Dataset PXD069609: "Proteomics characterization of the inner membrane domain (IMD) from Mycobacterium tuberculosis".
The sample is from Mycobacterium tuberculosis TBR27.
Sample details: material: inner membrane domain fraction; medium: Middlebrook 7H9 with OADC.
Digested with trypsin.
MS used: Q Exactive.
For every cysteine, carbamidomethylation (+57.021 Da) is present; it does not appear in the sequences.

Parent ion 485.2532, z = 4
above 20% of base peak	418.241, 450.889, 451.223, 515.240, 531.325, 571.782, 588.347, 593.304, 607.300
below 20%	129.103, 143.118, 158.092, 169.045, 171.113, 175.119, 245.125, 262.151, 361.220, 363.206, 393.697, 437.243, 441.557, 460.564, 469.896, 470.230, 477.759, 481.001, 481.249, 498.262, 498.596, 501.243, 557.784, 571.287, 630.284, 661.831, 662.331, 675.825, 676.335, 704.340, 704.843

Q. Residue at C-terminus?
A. Arginine, symbol R.

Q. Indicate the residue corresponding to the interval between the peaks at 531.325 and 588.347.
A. The observed gap, 57.022, agrees with the residue mass of glycine (G), 57.021.

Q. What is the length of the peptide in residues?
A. 18 residues long.

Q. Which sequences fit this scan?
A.
  SGDRVDRNEIAHGLGVSR	very strong, 99%

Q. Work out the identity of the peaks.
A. 175.12 [y1]; 262.15 [y2]; 361.22 [y3]; 418.24 [y4]; 531.33 [y5]; 588.35 [y6]; 363.21 [y7^2+]; 630.28 [b6]; 393.70 [b7^2+]; 571.78 [b10^2+]; 607.30 [b11^2+]; 675.83 [b12^2+]; 450.89 [b12^3+]; 704.34 [b13^2+]; 469.90 [b13^3+]; 158.09 [y1-17]; 245.13 [y2-17]; 481.00 [precursor-17^4+]; 143.12 [int. GL-28]; 171.11 [int. GL]; 451.22 [int. EIAH]; 470.23 [b13^3+ isotope]; 481.25 [precursor-17^4+ isotope]; 676.34 [b12^2+ isotope]; 704.84 [b13^2+ isotope]

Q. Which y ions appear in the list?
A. y1, y2, y3, y4, y5, y6 and y7.

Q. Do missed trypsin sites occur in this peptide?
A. 2 found, after R4 and R7.

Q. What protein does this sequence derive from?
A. Uncharacterized HTH-type transcriptional regulator Rv0043c (Rv0043c, P9WMG9), residues 28 to 45.

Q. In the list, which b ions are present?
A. b6, b7, b10, b11, b12 and b13.